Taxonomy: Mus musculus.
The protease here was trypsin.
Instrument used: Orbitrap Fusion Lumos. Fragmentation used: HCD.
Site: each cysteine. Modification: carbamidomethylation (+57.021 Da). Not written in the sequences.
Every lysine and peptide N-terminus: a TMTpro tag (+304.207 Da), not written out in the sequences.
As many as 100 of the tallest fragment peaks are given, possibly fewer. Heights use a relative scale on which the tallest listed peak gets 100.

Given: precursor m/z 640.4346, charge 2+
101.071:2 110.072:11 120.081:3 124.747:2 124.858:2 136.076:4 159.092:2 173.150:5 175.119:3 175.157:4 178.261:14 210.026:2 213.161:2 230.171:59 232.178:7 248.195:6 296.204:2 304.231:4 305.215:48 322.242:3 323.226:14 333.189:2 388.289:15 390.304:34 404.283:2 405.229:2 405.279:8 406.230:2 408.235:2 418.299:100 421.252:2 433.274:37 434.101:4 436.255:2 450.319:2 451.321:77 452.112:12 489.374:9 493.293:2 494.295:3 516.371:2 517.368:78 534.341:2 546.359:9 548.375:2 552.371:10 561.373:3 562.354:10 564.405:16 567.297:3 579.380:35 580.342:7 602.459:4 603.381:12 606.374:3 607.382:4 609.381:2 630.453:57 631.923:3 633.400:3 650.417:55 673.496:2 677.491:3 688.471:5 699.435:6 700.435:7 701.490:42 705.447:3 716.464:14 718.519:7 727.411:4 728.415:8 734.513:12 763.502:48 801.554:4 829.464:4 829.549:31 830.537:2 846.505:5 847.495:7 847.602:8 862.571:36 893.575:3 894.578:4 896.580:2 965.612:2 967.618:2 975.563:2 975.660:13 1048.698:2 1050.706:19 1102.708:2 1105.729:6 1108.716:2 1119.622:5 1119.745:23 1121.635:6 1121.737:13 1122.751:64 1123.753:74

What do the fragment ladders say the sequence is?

The precursor at m/z 640.4346 with charge 2+ has a neutral mass of 1278.855 Da.

Beginning at water plus a proton (19.018), read the y ions from the C-terminus:
y1 451.321: +432.303 = K(+304.21)
y2 564.405: +113.084 = L/I
y3 677.491: +113.086 = L/I
y4 734.513: +57.022 = G
y ion 862.571: +128.058 = maybe Q, or A + G; order not shown
Last y ion to MH+: 417.29 = L/I with the terminal +304.21

b series, read from the N-terminus, beginning at a proton (1.007):
b1 418.299: +417.292 = L/I with the terminal +304.21
b ion 546.359: +128.060 = maybe Q, or A + G; order not shown
b ion 603.381: +57.022 = G
b ion 716.464: +113.083 = L/I
b ion 829.549: +113.085 = L/I
Remainder from the last b ion to MH+ minus water: 432.30 = K(+304.21)

That gives L<gap 128.060>GLLK; these steps do not settle the rest. L = Leu or Ile.

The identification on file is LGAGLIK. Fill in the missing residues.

128.060 = GA (calculated 128.059)
Peptide mass: 1278.852 Da (calculated).

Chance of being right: 90%
Marked peaks:
305.215,intact tag
390.304,a1
418.299,b1
451.321,y1
546.359,b3
564.405,y2
603.381,b4
631.923,precursor-NH3 2+
677.491,y3
688.471,a5
716.464,b5
734.513,y4
801.554,a6
829.549,b6
862.571,y6